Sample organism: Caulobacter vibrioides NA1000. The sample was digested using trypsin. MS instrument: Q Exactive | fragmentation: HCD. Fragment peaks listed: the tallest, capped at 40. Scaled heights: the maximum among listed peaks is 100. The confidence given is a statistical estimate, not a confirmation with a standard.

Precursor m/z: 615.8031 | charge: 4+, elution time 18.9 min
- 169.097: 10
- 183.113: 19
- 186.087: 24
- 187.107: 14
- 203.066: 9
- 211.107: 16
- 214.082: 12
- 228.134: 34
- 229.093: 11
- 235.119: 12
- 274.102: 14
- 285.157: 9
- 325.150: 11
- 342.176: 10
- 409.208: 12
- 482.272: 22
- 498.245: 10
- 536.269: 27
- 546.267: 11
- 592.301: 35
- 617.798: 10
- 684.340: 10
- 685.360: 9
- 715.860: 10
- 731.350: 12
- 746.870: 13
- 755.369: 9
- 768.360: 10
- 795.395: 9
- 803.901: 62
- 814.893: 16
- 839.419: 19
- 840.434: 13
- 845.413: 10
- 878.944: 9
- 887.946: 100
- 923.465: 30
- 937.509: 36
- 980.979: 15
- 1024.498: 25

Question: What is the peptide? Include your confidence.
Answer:
#1 LNNASDAPAPHERIEGLEHFDK - very high, 99%

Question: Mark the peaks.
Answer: 887.946 y15^2 | 803.901 y13^2 | 592.301 y15^3 | 228.134 b2 | 923.465 y16^2 | 536.269 y13^3 | 1024.498 y18^2 | 186.087 internal NA | 839.419 y14^2 | 211.107 b2-NH3 | 980.979 y17^2 | 274.102 internal ASD | 235.119 internal PH | 409.208 y3 | 229.093 internal NN | 546.267 y4 | 325.150 b3-NH3 | 845.413 y7 | 342.176 b3 | 169.097 internal AP | 795.395 y13-NH3^2 | 203.066 internal SD | 755.369 y12^2 | 878.944 y15-H2O^2

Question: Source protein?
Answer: UvrABC system protein A (uvrA, A0A0H3CB72), residues 672 to 693.

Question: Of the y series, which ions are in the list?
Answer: y3, y4, y7, y12, y13, y14, y15, y16, y17 and y18.

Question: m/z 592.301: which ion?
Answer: It is y15^3 at m/z 592.301: the last 15 residues (PAPHERIEGLEHFDK), charge 3+.

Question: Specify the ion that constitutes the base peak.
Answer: m/z 887.946 = y15^2; the last 15 residues (PAPHERIEGLEHFDK), charge 2+.